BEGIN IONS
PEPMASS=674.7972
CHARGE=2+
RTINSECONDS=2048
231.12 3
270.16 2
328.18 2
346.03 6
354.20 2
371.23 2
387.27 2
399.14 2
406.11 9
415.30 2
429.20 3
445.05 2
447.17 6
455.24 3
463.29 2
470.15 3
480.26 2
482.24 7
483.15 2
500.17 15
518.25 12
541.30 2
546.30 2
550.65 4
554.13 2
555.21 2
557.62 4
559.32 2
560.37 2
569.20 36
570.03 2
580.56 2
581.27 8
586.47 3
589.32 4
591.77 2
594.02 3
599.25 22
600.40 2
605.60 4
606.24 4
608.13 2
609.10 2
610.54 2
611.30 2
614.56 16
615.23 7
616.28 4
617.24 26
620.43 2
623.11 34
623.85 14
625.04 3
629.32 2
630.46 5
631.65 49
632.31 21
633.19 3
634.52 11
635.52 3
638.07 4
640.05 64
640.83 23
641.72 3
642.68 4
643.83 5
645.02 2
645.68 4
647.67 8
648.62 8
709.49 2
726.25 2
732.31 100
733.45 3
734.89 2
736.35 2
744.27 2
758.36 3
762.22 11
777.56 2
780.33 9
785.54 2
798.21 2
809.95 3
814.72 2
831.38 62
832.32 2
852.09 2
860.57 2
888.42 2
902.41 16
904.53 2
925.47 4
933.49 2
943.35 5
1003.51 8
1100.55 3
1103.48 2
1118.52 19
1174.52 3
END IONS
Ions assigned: [(231.12, "b2"), (346.03, "b3"), (406.11, "y3"), (429.20, "b4-H2O"), (447.17, "b4"), (569.20, "y4"), (570.03, "y4 isotope"), (599.25, "b6-H2O"), (600.40, "b6-H2O isotope"), (617.24, "b6"), (732.31, "y5"), (733.45, "y5 isotope"), (762.22, "b7-H2O"), (780.33, "b7"), (902.41, "y7"), (925.47, "b8-H2O"), (943.35, "b8"), (1003.51, "y8"), (1100.55, "y9-H2O"), (1103.48, "b9"), (1118.52, "y9"), (1174.52, "b10")]
Top hit: TEDTGIYYC(cam)AR, 99%
Molecular formula: C57H85N15O21S; Precursor error: +2.5 ppm; Explained intensity: 37%; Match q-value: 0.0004; Protein: Ig-like domain-containing protein (Ighv3-72l1, D4ACR1); Protein's organism: Rattus norvegicus; Neutral mass: 1347.580 Da; Order not fixed by the main ion series: T1-E2, G5-I6

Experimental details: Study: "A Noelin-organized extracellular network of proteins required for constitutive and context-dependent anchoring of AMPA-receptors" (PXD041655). Species in the dataset: Mus musculus and Rattus norvegicus. Conditions of this sample: method: Orbitrap Elite, nanoLC-MS/MS, CID top-10, positive; genotype: Noelin-1 knockout; treatment: affinity purification with anti-Noelin-1 antibody (commercial). Enzyme: trypsin. Fragmentation used: CID. Low-resolution MS/MS; allow 0.5 m/z on fragment masses.